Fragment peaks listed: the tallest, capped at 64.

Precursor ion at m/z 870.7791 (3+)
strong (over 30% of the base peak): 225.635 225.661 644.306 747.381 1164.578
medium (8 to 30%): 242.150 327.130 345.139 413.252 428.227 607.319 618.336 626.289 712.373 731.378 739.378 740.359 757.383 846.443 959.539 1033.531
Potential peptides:
1. LQVEHPVTEMITGTDLVEW[+15.9949]QLR	long shot, 35%
Observed mass: 2609.315 Da
What each peak is: [(1164.578, "b10"), (747.381, "y5"), (1033.531, "b9"), (959.539, "y7"), (242.150, "b2"), (846.443, "y6"), (618.336, "y4"), (607.319, "b5")]

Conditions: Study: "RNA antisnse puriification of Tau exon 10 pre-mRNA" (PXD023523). Biological source: Homo sapiens. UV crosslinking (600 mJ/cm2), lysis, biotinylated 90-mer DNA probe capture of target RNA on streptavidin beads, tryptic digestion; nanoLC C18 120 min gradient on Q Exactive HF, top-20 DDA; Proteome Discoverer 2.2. Conditions of this sample: strain: SH-SY5Y; material: cells; genotype: stably expressing Tau minigene; treatment: Tau minigene pre-mRNA probe pull-down; extract: RNA antisense purification after UV crosslinking. Digestion was done with trypsin. Instrument: Q Exactive HF, HCD.